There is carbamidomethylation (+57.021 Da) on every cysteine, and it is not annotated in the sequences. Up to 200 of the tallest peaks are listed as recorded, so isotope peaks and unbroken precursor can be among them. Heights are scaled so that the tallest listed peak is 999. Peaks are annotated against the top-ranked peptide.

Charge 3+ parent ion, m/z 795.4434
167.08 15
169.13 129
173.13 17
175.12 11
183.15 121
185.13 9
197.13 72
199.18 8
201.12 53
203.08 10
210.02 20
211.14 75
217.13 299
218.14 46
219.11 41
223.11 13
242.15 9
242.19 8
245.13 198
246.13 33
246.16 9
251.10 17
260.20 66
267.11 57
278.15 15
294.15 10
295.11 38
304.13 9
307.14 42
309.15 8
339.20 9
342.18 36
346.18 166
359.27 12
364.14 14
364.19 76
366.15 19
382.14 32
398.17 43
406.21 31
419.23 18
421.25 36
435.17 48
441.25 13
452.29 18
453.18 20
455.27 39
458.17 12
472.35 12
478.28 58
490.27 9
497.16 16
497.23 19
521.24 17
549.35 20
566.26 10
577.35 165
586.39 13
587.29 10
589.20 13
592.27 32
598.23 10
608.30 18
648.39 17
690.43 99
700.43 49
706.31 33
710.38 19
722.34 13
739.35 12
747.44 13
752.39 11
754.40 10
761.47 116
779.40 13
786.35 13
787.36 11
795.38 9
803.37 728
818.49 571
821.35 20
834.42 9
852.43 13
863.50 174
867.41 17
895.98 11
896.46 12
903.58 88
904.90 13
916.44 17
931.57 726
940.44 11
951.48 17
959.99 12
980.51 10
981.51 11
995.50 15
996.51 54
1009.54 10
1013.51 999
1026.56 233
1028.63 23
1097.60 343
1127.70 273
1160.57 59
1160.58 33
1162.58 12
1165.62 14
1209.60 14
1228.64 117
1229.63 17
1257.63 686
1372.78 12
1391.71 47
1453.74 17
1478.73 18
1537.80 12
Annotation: [(307.14, "y2+"), (406.21, "y3+"), (521.24, "y4+"), (592.27, "y5+"), (706.31, "y6+"), (803.37, "y7+"), (1013.51, "y9+"), (1160.58, "y10+"), (1257.63, "y11+"), (1453.74, "y13+"), (185.13, "b2+"), (421.25, "b4+"), (478.28, "b5+"), (577.35, "b6+"), (690.43, "b7+"), (761.47, "b8+"), (818.49, "b9+"), (931.57, "b10+"), (1028.63, "b11+"), (1127.70, "b12+"), (786.35, "y7-NH3+"), (995.50, "y9-H2O+"), (895.98, "y17-NH3++"), (549.35, "a6+"), (903.58, "a10+"), (169.13, "PV-CO internal"), (183.15, "IP-CO internal"), (197.13, "PV internal"), (211.14, "IP internal"), (217.13, "PF-CO internal"), (242.15, "IAG internal"), (245.13, "PF internal"), (294.15, "VHG internal"), (339.20, "AGIP internal"), (342.18, "PFP internal"), (398.17, "PNAD internal"), (441.25, "PVPF internal"), (455.27, "PFPL internal"), (497.23, "PNADV internal"), (608.30, "PLPNAD internal"), (218.14, "PF-CO internal isotope"), (246.13, "PF internal isotope")]
Leading candidate: AIVHGVIAGIPVPFPLPNADVCK
Match confidence: 99%
Alternatives: nothing close
Chemical formula: C111H178N28O28S | Theoretical neutral mass: 2383.3086 Da | Mass error: -0.1 ppm | Intensity explained: 71% | Cleavages seen: 18 of 22 | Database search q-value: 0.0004 | Precursor neutral mass: 2383.308 Da

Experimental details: The origin of the sample is Nematostella vectensis. Protease: trypsin. Data were collected on Q Exactive. Fragment peaks have been charge-reduced to 1+ wherever their charge could be determined.